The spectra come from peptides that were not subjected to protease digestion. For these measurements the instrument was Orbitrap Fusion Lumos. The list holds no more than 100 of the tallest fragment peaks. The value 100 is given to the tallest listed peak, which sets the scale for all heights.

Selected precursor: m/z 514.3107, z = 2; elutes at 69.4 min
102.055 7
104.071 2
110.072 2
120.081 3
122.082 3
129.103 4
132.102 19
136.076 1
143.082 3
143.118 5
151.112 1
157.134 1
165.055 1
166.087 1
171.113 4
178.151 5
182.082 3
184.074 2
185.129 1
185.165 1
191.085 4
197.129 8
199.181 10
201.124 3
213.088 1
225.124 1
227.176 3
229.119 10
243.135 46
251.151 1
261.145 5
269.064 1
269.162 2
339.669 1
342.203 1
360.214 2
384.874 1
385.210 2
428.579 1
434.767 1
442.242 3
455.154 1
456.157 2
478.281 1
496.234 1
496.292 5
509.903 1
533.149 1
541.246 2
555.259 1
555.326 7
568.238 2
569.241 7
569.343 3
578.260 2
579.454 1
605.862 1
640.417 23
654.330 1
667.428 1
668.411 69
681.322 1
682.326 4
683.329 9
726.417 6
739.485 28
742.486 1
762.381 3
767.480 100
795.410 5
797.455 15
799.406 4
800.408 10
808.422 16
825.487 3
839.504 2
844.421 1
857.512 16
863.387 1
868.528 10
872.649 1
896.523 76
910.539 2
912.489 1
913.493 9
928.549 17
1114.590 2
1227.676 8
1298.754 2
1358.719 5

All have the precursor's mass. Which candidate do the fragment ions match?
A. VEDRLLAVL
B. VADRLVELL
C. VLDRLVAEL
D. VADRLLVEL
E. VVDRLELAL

Chosen: D (VADRLLVEL). The b and y ion matches total 6 for A, 8 for B, 5 for C, 12 for D and 4 for E.

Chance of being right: 0.99
What each peak is: 102.055 [Imm-E], 132.102 [y1], 143.118 [a2], 171.113 [b2], 199.181 [LL-CO internal], 201.124 [VE-CO internal], 227.176 [LL internal], 229.119 [VE internal], 243.135 [y2-H2O], 261.145 [y2], 269.162 [b5-H2O²⁺], 342.203 [y3-H2O], 360.214 [y3], 442.242 [b4], 555.326 [b5], 640.417 [a6], 668.411 [b6], 739.485 [a7], 742.486 [y6], 767.480 [b7], 839.504 [y7-H2O], 857.512 [y7], 868.528 [a8], 896.523 [b8], 910.539 [y8-H2O], 928.549 [y8]